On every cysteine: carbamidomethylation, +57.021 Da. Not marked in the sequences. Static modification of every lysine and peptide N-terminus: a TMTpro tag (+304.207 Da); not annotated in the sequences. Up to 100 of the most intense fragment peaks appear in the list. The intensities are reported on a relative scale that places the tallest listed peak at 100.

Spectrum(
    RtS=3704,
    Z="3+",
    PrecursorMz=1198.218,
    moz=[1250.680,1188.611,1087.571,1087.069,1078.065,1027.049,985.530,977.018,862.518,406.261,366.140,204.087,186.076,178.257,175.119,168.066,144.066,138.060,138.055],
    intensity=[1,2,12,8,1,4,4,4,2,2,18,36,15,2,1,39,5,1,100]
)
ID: TAN(HexNAc4Hex5)ETSAEAYNLLLR
How sure: strong, 90%
Alternative assignments: none found
Modifications: an N-glycan of composition HexNAc4Hex5 on N3
Elemental formula: C141[13C]7H243N25[15N]2O74
Calculated mass: 3591.6257 Da
Explained intensity: 95%
Bonds covered: 4 of 14
Protein: Laminin subunit gamma-1 (Lamc1, P02468)
Location: 1201-1215
Labelled peaks: 138.06 [HexNAc fragment] | 168.07 [HexNAc-2H2O] | 204.09 [HexNAc] | 366.14 [HexHexNAc] | 186.08 [HexNAc-H2O] | 1087.57 [Y1^2+ isotope] | 1087.07 [Y1^2+] | 144.07 [HexNAc fragment] | 985.53 [Y0^2+] | 862.52 [y7] | 1188.61 [Y2^2+] | 406.26 [b1] | 175.12 [y1] | 1250.68 [y11]

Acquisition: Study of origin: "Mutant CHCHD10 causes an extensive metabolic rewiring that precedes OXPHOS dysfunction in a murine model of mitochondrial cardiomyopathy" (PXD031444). Sample source (organism): Mus musculus. Sample details: material: heart. The digestion used trypsin. The fragmentation method was HCD, and the measurements were made on Orbitrap Fusion Lumos.